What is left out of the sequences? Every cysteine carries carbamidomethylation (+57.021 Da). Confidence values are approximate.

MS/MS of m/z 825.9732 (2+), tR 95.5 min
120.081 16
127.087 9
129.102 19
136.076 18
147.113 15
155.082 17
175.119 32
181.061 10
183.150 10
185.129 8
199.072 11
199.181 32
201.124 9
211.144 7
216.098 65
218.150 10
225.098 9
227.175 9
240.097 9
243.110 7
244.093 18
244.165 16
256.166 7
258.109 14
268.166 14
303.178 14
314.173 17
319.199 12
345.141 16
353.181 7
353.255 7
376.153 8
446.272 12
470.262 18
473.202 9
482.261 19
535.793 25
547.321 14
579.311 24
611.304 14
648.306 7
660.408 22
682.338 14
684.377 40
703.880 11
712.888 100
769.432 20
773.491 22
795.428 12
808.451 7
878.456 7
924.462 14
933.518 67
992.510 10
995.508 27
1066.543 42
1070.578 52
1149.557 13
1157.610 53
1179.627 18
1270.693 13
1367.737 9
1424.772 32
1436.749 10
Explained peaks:
| m/z | ion |
|---|---|
| 175.119 | y1 +R |
| 446.272 | y4 +SAL |
| 547.321 | y5 +T |
| 660.408 | y6 +L |
| 773.491 | y7 +I |
| 933.518 | y8 +C |
| 1070.578 | y9 +H |
| 535.793 | y9(2+) |
| 1157.610 | y10 +S |
| 579.311 | y10(2+) |
| 1270.693 | y11 +L |
| 1367.737 | y12 +P |
| 684.377 | y12(2+) |
| 1424.772 | y13 +G |
| 712.888 | y13(2+) |
| 769.432 | y14(2+) +I |
| 227.175 | b2 +LI |
| 878.456 | b8 |
| 703.880 | y13-H2O(2+) |
| 199.181 | a2 |
| 127.087 | int GP-CO |
| 155.082 | int GP |
| 183.150 | int PL-CO |
| 185.129 | int AL |
| 201.124 | int LS |
| 211.144 | int PL |
| 225.098 | int SH |
| 268.166 | int IGP |
Proposed peptides:
#1 LIGPLSHCILTSALR (firm, 99%)
Mods: only the fixed ones; Molecular formula: C73H127N21O20S; Precursor error: +1.9 ppm; Backbone bonds with an ion: 12 of 14; Measured neutral mass: 1649.932 Da

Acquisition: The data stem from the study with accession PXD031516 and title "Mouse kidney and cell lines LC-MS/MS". The sample was taken from Mus musculus. The sample: genotype: wild type. The proteins underwent trypsin digestion. Fragmentation was done with HCD.